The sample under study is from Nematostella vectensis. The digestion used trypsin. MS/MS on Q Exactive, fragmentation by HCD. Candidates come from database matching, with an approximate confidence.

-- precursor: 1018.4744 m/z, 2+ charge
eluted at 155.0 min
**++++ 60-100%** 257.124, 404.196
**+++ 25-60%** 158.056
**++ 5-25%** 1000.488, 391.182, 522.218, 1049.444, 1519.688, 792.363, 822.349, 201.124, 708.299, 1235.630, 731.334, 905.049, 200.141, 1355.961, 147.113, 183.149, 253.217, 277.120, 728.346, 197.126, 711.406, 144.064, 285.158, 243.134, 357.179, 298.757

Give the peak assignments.
ion	m/z
y1	147.113
y3	391.182
y4	522.218
y5	708.299
y6	822.349
y12	1519.688
b1	158.056
b2	257.124
b3	404.196
b6-H2O	728.346

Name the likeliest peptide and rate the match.
[Carbamyl]-NVFIDNLQNLNWMDEK
Est. probability: 90%

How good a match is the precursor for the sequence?
Calculation gives m/z 1018.4807, hence an error of -6.2 ppm.

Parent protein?
Endothelin-converting enzyme 1 (NEMVEDRAFT_v1g172129, A7SMH5), residues 372 to 387; it is shared, with other genes numbering 1.

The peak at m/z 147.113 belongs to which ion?
m/z 147.113 is labelled y1, which refers to the last residue (K), charge 1+.

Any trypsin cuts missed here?
The peptide contains none.